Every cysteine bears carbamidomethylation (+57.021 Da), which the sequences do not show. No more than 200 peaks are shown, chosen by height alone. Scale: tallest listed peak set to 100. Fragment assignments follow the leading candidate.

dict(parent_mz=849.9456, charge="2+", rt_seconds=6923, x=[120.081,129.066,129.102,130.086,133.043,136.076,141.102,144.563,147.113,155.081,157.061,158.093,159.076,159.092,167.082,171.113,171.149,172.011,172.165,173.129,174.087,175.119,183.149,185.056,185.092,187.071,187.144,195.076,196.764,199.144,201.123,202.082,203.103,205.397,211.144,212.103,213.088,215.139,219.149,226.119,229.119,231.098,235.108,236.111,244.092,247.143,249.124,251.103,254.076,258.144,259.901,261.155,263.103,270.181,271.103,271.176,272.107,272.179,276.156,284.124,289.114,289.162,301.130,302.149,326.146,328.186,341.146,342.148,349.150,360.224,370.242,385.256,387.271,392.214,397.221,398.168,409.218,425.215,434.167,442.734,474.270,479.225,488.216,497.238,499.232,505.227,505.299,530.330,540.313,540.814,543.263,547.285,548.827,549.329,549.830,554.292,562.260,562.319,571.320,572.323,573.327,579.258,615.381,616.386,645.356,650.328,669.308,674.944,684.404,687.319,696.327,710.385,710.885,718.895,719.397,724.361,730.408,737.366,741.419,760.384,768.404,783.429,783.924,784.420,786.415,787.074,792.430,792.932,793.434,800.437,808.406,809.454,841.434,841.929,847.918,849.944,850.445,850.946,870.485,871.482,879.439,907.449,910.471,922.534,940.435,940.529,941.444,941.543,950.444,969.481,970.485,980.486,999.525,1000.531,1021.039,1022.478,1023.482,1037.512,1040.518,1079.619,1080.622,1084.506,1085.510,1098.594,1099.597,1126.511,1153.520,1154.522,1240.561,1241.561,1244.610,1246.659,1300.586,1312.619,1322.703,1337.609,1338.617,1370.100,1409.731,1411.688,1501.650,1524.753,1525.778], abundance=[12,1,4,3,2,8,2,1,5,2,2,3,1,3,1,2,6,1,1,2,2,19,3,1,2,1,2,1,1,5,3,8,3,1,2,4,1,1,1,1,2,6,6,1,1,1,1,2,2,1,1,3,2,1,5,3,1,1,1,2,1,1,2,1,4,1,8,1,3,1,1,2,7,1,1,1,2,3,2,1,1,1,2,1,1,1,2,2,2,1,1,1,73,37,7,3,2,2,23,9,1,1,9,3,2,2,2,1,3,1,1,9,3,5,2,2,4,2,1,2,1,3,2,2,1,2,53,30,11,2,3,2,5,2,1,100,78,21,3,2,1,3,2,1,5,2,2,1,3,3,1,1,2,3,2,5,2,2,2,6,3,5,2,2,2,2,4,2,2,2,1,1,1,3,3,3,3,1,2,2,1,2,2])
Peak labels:
120.081	imm F
129.066	internal GA
155.081	internal PG
158.093	y1-NH3
159.076	internal AD-CO
175.119	y1
183.149	internal PL-CO
185.092	internal DP-CO
187.071	internal AD
201.123	internal VE-CO
211.144	internal PL
213.088	internal DP
226.119	internal PGA
229.119	internal VE
235.108	a2
236.111	a2+i
244.092	internal GAD
263.103	b2
271.176	y2-NH3
272.179	y2-NH3+i
284.124	internal ADP
302.149	internal FPG
328.186	internal VEV
341.146	internal PGAD
342.148	internal PGAD+i
370.242	y3-NH3
387.271	y3
488.216	b5
540.313	y9-NH3²⁺
540.814	y9-NH3²⁺+i
548.827	y9²⁺
549.329	y9²⁺+i
549.830	y9²⁺+2i
615.381	y5
616.386	y5+i
710.385	y13-NH3²⁺
710.885	y13-NH3²⁺+i
718.895	y13²⁺
719.397	y13²⁺+i
730.408	y6
783.429	y14-H2O²⁺
783.924	y14-H2O²⁺+i
784.420	y14-H2O²⁺+2i
792.430	y14²⁺
792.932	y14²⁺+i
793.434	y14²⁺+2i
841.434	parent-NH3²⁺
841.929	parent-NH3²⁺+i
849.944	parent²⁺
850.445	parent²⁺+i
850.946	parent²⁺+2i
969.481	b9
970.485	b9+i
1079.619	y9-NH3
1080.622	y9-NH3+i
1084.506	b10
1085.510	b10+i
1312.619	b12
1322.703	y12-NH3
1411.688	b13
1524.753	b14
Suggested sequence: DFPGADPLRDVEVLR
Reliability: firm, 99%
PTMs: none | Calculated mass: 1697.8737 Da | Precursor error: +1.7 ppm | Matched intensity: 67%
Apparently also in the isolation window: NSSYFVEWIPNNVK (2+, m/z 848.92): y1 147.113, b2 202.082, b3 289.114, y3 360.224, y4 474.270, y5 571.320, y6 684.404, y7 870.485, y8 999.525, y9 1098.594, b11 1337.609

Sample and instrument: The sample derives from Dicentrarchus labrax. Conditions of this sample: material: liver; time: 85 days of feeding. Proteins were subjected to digestion with trypsin. Analysis was carried out on Q Exactive.